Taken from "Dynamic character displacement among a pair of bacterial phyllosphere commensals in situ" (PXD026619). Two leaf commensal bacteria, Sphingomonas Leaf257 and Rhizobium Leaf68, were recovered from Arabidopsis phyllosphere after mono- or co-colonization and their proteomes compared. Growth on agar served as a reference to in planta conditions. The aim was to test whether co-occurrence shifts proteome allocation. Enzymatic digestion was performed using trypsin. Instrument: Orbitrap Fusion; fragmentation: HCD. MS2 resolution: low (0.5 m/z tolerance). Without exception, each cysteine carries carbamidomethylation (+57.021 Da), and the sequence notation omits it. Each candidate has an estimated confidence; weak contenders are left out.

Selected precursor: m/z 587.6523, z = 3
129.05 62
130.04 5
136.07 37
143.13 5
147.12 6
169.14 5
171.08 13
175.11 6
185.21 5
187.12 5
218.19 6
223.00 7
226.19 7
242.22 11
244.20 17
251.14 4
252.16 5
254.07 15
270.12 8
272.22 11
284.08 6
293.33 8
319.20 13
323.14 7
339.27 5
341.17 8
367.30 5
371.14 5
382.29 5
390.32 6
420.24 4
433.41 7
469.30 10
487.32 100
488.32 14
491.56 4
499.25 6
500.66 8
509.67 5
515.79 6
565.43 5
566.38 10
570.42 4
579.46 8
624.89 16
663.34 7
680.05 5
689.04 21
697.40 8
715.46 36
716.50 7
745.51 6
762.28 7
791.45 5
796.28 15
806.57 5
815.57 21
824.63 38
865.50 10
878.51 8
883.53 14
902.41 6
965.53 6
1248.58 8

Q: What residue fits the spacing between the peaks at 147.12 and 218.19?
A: Delta = 71.07; match: alanine (A) (residue mass 71.04).

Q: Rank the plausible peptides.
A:
* IGTLKPGESYEVPATAK [confident]

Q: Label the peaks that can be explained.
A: 129.05 is y(1)-H2O, 136.07 is Imm-Y, 143.13 is a(2), 147.12 is y(1), 171.08 is b(2), 218.19 is y(2), 244.20 is a(3) or y(5)^2+, 272.22 is b(3), 319.20 is y(3), 367.30 is b(4)-H2O, 390.32 is y(4), 433.41 is b(9)-H2O^2+, 469.30 is y(5)-H2O, 487.32 is y(5), 488.32 is y(5) isotope, 579.46 is b(11)-H2O^2+, 624.89 is y(12)^2+, 689.04 is y(13)^2+, 697.40 is y(7)-H2O, 715.46 is y(7), 716.50 is y(7) isotope, 745.51 is y(14)^2+, 796.28 is y(15)^2+, 815.57 is y(16)-H2O^2+, 824.63 is y(16)^2+, 865.50 is b(9)-H2O, 878.51 is y(8), 883.53 is b(9), 965.53 is y(9), 1248.58 is y(12)